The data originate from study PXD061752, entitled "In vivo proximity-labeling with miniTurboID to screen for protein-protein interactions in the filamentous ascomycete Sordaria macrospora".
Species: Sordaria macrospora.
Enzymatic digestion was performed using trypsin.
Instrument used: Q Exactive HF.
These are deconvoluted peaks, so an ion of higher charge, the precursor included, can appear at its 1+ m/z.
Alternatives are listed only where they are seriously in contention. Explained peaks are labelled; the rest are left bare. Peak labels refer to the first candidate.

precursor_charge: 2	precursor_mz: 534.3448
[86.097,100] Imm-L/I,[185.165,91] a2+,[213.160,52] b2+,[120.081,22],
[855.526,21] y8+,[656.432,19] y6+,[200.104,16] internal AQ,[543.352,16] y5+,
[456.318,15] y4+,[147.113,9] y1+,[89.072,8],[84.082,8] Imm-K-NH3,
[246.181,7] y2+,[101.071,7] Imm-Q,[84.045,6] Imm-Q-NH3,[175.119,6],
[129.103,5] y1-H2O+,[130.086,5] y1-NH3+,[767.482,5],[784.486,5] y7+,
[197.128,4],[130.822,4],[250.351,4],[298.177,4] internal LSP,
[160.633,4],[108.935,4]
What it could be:
1. VLAQLSPIVK: 99%
Theoretical neutral mass: 1066.6750 Da; Precursor mass error: +0.0 ppm; Matched intensity: 86%; Backbone bonds with an ion: 7 of 9; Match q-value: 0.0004; Protein match: Fucose-specific lectin (SMACR_08704, A0A8S8ZP26); Organism: Sordaria macrospora; Order taken from the database: V1-L2, P7-I8